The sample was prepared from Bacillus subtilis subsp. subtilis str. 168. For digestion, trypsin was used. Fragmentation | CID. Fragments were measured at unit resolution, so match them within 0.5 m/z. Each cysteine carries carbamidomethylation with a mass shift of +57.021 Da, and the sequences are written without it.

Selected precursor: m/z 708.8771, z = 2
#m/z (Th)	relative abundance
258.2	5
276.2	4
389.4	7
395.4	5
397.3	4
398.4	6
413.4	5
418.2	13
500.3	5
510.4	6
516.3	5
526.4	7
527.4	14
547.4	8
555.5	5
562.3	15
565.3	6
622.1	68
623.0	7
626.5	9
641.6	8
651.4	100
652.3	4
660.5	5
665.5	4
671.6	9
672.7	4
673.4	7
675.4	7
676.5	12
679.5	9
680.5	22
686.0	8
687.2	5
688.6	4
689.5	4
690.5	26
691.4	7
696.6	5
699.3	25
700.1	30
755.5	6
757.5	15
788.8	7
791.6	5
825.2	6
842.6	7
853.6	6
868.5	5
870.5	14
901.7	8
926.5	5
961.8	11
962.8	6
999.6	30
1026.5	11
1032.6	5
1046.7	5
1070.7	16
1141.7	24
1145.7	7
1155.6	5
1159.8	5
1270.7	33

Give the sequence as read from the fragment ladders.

A precursor at m/z 708.8771 with charge 2+ means a neutral mass of 1415.740 Da.

y ladder as read from the C-terminus, with water plus a proton (19.018) as the base:
y2 276.2: +257.2 = possibly A + W, or C(+57.02) + P, or E + K/Q, or R + T (order not shown)
y4 418.2: +142.0 = maybe A + A
y5 547.4: +129.2 = E
y6 660.5: +113.1 = L/I
y7 791.6: +131.1 = M
y ion 1032.6: +241.0 = possibly K/Q + L/I (order not shown)
y ion 1145.7: +113.1 = L/I
Gap between the last y ion and the whole peptide (MH+): 271.0 = possibly D + R (order not shown)

b ladder as read from the N-terminus, with a proton (1.007) as the base:
b ion 626.5: +625.5 = a gap that this step does not resolve
b ion 757.5: +131.0 = M
b ion 870.5: +113.0 = L/I
b ion 999.6: +129.1 = E
b ion 1070.7: +71.1 = A
b ion 1141.7: +71.0 = A
b ion 1270.7: +129.0 = E
The last b ion falls 128.0 short of MH+ minus water, which corresponds to K/Q

From these steps alone: (271.0 Da)L(241.0 Da)MLEAAE(K/Q). Mass does not tell L from I, so L stands for either.

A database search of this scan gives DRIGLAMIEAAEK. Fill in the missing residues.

271.0: DR, 271.128 by calculation
241.0: GLA, 241.143 by calculation
The whole peptide comes to 1415.744 Da, against 1415.740 measured.

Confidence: 0.99
Matched peaks: 276.2 -> y2, 418.2 -> y4, 547.4 -> y5, 660.5 -> y6, 791.6 -> y7, 1032.6 -> y10, 1145.7 -> y11, 651.4 -> y12^2, 626.5 -> b6, 757.5 -> b7, 870.5 -> b8, 999.6 -> b9, 1070.7 -> b10, 1141.7 -> b11, 1270.7 -> b12, 258.2 -> y2-H2O, 853.6 -> b8-NH3, 527.4 -> a5, 842.6 -> a8, 700.1 -> precursor-H2O^2